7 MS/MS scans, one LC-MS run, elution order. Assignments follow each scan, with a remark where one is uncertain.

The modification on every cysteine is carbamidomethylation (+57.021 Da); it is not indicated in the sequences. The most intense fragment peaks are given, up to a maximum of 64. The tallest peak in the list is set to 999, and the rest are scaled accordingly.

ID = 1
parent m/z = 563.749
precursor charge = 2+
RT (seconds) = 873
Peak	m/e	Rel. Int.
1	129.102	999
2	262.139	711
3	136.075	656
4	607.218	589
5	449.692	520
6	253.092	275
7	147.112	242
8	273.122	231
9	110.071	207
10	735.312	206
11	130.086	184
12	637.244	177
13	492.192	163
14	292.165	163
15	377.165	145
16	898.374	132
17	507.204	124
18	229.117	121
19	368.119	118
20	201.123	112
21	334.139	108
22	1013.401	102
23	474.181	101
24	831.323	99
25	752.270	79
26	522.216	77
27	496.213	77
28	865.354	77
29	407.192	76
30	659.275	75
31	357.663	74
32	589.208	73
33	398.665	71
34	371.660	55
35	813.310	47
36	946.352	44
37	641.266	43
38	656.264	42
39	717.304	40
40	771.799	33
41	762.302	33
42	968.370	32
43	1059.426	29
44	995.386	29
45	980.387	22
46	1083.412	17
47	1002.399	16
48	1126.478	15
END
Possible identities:
1. YGIDTAEDDK, 30%
2. none of these, 70%
Fragment ions:
129.102,y1-H2O
130.086,y1-NH3
136.075,immonium Y
147.112,y1
262.139,y2
377.165,y3
865.354,b8
980.387,b9
1126.478,precursor

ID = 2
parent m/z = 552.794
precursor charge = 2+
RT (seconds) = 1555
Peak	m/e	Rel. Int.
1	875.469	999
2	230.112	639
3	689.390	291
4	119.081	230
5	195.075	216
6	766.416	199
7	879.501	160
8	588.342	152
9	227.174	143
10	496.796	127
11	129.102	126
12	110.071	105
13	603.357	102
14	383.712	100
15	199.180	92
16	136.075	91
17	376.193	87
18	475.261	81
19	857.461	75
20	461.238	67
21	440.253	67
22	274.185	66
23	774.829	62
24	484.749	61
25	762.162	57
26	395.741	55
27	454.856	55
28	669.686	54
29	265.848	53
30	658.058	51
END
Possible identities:
1. TQWTNTVVR, 90%
Fragment ions:
230.112,b2
274.185,y2
588.342,y5
689.390,y6
857.461,y7-H2O
875.469,y7
Likely interfering peptide: LLIYKVSNR [z=2] - b2 227.174, y3 376.193, y4 475.261, y5 603.357, y6 766.416, y7 879.501

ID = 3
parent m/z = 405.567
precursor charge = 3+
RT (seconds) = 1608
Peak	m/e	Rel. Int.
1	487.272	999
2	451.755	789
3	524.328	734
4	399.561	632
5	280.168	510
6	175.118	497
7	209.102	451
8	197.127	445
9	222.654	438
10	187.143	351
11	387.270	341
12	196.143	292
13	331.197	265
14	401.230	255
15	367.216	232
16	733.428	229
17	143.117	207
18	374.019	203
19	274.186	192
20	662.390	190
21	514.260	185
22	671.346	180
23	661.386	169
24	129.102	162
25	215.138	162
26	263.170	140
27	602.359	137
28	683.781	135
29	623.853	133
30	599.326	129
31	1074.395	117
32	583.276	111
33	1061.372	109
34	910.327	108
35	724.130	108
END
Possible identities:
1. QLATLEDRLR, 95%
Fragment ions:
175.118,y1
187.143,int(TL-CO)
197.127,int(TL-H2O)
215.138,int(TL)
222.654,y3^2
280.168,y4^2
399.561,precursor-H2O^3
401.230,y6^2
451.755,y7^2
487.272,y8^2
514.260,int(LEDR)
671.346,y5-NH3

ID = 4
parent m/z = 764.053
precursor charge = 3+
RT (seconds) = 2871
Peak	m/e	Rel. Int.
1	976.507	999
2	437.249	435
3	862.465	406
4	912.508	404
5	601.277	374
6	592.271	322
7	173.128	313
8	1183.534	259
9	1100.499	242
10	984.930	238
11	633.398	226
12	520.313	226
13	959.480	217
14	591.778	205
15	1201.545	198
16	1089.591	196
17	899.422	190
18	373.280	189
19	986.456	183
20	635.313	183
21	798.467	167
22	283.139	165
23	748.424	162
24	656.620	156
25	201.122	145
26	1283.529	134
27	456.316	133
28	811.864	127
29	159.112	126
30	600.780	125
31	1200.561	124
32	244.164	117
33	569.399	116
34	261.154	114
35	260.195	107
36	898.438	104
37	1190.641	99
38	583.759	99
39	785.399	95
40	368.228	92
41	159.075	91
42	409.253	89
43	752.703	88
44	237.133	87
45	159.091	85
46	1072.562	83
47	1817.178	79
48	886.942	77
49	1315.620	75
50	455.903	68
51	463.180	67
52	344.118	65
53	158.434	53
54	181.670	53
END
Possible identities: unknown

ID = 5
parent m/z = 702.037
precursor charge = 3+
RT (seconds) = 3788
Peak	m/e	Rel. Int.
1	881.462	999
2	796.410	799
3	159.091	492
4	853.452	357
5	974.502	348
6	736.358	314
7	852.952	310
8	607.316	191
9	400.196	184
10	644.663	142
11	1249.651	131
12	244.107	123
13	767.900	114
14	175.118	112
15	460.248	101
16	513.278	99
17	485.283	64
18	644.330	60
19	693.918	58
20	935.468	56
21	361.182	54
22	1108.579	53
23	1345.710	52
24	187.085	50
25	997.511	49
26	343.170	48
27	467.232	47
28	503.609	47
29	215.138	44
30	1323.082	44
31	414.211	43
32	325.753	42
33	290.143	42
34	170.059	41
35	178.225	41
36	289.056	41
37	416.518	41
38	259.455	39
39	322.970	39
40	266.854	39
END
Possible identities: no confident match

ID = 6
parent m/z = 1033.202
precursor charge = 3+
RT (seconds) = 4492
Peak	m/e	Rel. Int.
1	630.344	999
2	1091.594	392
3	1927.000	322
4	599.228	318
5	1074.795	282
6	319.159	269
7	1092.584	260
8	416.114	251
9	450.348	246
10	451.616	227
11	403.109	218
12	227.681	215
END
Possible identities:
1. DGDDLTVTVPVSFHELALGTTLSVPTLDGK, 60%
2. none of these, 40%
Fragment ions:
319.159,y3
403.109,b4
599.228,b6-H2O
630.344,y6
1091.594,y21^2

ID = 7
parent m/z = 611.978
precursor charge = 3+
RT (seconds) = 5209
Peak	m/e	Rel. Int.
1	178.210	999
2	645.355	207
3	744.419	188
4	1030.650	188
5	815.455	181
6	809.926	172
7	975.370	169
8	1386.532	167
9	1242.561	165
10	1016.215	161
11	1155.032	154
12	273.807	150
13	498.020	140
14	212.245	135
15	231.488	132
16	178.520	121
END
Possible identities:
1. SFVDADEIAAAVDELIR, 60%
2. none of these, 40%
Fragment ions:
645.355,y5
744.419,y6
815.455,y7

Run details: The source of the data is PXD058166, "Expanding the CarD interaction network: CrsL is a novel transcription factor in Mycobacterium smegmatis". Organism: Mycolicibacterium smegmatis. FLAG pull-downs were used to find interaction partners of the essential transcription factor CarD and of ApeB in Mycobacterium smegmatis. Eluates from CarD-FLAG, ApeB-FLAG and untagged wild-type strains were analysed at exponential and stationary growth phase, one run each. The sample: material: cells; genotype: ApeB-FLAG; treatment: anhydrotetracycline induction; dose: 10 ng/mL anhydrotetracycline; time: stationary phase (24 h); medium: Middlebrook 7H9 with 0.2% glycerol and 0.05% Tween 80; extract: anti-FLAG immunoprecipitation eluate. Peptides were generated by digestion with trypsin. The instrument was Orbitrap Fusion Lumos, and the fragmentation method was HCD.